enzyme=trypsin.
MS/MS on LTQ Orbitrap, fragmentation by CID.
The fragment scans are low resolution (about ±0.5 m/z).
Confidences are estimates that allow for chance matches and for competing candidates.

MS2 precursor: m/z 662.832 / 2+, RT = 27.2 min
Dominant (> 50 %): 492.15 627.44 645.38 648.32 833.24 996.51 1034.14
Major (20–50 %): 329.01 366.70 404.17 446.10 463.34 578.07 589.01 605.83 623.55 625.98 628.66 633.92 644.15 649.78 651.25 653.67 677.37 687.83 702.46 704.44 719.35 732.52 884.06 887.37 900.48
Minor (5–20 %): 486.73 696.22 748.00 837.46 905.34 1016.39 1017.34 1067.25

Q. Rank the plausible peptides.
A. AADAYNAPFISGK, 0.99

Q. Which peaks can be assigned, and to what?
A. 329.01 (b4) | 404.17 (y4) | 492.15 (b5) | 627.44 (y12 2+) | 648.32 (y6) | 653.67 (precursor-H2O 2+) | 677.37 (b7) | 719.35 (y7) | 833.24 (y8) | 996.51 (y9) | 1016.39 (b10-H2O) | 1017.34 (b10-NH3)

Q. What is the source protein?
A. Phosphoribosylformylglycinamidine synthase subunit PurL (purL, B2UP02), residues 575 to 587.